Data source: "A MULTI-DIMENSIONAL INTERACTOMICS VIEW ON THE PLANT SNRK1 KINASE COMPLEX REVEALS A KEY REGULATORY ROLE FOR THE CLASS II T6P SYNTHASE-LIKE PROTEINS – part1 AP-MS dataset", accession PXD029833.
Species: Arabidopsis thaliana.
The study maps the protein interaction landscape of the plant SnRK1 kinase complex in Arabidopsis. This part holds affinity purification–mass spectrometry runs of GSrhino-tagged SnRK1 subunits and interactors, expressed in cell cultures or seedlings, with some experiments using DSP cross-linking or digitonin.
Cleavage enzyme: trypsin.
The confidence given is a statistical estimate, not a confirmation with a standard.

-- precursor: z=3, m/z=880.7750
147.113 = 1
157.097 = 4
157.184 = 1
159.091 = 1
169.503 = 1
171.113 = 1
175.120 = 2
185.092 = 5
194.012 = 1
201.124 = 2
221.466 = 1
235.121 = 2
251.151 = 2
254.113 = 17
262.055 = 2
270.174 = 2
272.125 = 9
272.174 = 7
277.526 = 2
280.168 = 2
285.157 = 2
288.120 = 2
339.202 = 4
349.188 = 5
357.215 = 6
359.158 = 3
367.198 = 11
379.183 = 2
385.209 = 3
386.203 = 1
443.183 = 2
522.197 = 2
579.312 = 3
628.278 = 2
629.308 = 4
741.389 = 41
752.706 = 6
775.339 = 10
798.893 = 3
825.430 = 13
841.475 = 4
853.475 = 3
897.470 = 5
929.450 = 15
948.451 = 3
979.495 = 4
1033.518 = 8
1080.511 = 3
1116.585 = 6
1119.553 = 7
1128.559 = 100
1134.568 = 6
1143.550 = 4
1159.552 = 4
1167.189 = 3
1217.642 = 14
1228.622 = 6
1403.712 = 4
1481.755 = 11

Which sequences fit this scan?
SPSLPTTVSSSDPHLTHAPVPMEPR - 0.99

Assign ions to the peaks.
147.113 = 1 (unknown)
157.097 = 4 (a2)
157.184 = 1 (unknown)
159.091 = 1 (unknown)
169.503 = 1 (unknown)
171.113 = 1 (unknown)
175.120 = 2 (y1)
185.092 = 5 (b2)
194.012 = 1 (unknown)
201.124 = 2 (internal SL)
221.466 = 1 (unknown)
235.121 = 2 (internal PH)
251.151 = 2 (internal HL)
254.113 = 17 (b3-H2O)
262.055 = 2 (unknown)
270.174 = 2 (unknown)
272.125 = 9 (b3)
272.174 = 7 (y2)
277.526 = 2 (unknown)
280.168 = 2 (unknown)
285.157 = 2 (unknown)
288.120 = 2 (unknown)
339.202 = 4 (unknown)
349.188 = 5 (unknown)
357.215 = 6 (a4)
359.158 = 3 (unknown)
367.198 = 11 (b4-H2O)
379.183 = 2 (unknown)
385.209 = 3 (b4)
386.203 = 1 (unknown)
443.183 = 2 (unknown)
522.197 = 2 (unknown)
579.312 = 3 (unknown)
628.278 = 2 (unknown)
629.308 = 4 (y5)
741.389 = 41 (y13(2+))
752.706 = 6 (unknown)
775.339 = 10 (unknown)
798.893 = 3 (y14(2+))
825.430 = 13 (y7)
841.475 = 4 (unknown)
853.475 = 3 (unknown)
897.470 = 5 (unknown)
929.450 = 15 (y17(2+))
948.451 = 3 (unknown)
979.495 = 4 (unknown)
1033.518 = 8 (y9)
1080.511 = 3 (unknown)
1116.585 = 6 (unknown)
1119.553 = 7 (y21-H2O(2+))
1128.559 = 100 (y21(2+))
1134.568 = 6 (y10)
1143.550 = 4 (unknown)
1159.552 = 4 (b12)
1167.189 = 3 (unknown)
1217.642 = 14 (unknown)
1228.622 = 6 (y23(2+))
1403.712 = 4 (unknown)
1481.755 = 11 (y13)

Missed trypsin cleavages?
Missed sites: 0.

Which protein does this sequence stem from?
(thale cress) hypothetical protein (AT9943_LOCUS18664, A0A7G2F6T4), residues 127 to 151; the same sequence is also encoded elsewhere (other genes: 4).

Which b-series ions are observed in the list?
b2, b3, b4 and b12.

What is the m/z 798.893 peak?
That peak, m/z 798.893, is y14(2+): the last 14 residues (DPHLTHAPVPMEPR), charge 2+.